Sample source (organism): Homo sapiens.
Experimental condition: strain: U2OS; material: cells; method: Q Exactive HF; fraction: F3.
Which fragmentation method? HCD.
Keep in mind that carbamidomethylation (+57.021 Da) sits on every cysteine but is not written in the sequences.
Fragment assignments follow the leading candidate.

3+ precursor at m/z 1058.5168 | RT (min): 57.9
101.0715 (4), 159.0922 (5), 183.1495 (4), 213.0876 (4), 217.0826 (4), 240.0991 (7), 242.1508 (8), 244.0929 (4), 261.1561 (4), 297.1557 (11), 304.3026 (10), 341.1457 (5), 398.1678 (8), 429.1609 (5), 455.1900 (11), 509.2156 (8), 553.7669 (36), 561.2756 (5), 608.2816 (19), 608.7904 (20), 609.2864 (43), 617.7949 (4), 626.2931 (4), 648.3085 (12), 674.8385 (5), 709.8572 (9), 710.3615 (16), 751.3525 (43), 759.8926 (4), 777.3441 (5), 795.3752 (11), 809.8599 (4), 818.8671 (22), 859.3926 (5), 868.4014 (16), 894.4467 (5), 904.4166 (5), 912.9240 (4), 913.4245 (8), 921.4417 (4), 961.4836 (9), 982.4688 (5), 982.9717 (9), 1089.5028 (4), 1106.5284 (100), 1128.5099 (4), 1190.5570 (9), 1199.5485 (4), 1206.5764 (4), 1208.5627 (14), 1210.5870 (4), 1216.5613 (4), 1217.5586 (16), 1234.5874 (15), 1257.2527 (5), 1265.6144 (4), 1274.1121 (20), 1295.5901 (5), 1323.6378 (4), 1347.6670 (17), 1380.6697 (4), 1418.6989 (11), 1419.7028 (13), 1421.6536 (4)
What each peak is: immonium Q = 101.0715, immonium W = 159.0922, int(PD) = 213.0876, int(SE) = 217.0826, int(IQ) = 242.1508, y2 = 261.1561, int(QPD) = 341.1457, y9^2 = 553.7669, y4 = 561.2756, y10-18^2 = 608.7904, y10-17^2 = 609.2864, y10^2 = 617.7949, y5 = 648.3085, y12^2 = 709.8572, y12^2 M+1 = 710.3615, y6 = 795.3752, y7 = 894.4467, b16-17^2 = 961.4836, b7 = 982.4688, y9-17 = 1089.5028, y9 = 1106.5284, y10-18 = 1216.5613, y10-17 = 1217.5586, y10 = 1234.5874, y11 = 1347.6670, y12 = 1418.6989, y12 M+1 = 1419.7028
Proposed peptide: (carb)-QRKEPWNVKSEETVAIQPDVFSHYNK as its M+1 isotope, toss-up or (carb)-QRKEPWN(deam)VKSEETVAIQPDVFSHYNK, long shot
Protein's organism: Homo sapiens
Neutral mass: 3172.529 Da (M+1 peak)